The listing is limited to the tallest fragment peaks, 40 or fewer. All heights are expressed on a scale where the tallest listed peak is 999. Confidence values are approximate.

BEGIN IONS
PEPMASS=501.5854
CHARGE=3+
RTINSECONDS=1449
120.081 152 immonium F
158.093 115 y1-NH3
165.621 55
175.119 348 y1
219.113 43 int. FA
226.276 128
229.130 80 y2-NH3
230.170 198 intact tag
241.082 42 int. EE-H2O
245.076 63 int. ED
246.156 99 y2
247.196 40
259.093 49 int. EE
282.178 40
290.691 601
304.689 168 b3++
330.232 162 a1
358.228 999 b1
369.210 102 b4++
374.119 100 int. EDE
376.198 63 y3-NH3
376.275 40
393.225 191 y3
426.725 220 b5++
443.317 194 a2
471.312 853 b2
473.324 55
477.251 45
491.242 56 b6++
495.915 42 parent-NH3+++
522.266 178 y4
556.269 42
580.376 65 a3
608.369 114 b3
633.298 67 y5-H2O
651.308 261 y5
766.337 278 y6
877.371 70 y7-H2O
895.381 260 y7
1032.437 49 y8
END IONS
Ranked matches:
* [+229.1629]-QLHEDEEFAR (confidence 0.99)
Modified residues: a TMT 6/10/11-plex tag on the N-terminus; Elemental formula: C62[13C]4H100N17[15N]O22; Monoisotopic mass: 1501.7364 Da; Precursor mass error: -1.4 ppm; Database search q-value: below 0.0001; Protein: Replication factor C subunit 1 (RFC1, P35251); Location: 218-227; Species: Homo sapiens

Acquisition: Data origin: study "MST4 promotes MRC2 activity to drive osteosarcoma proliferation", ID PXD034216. The sample under study is from Homo sapiens. Digestion protease: trypsin. The peptide ions were fragmented by HCD; the mass spectrometer was Orbitrap Fusion.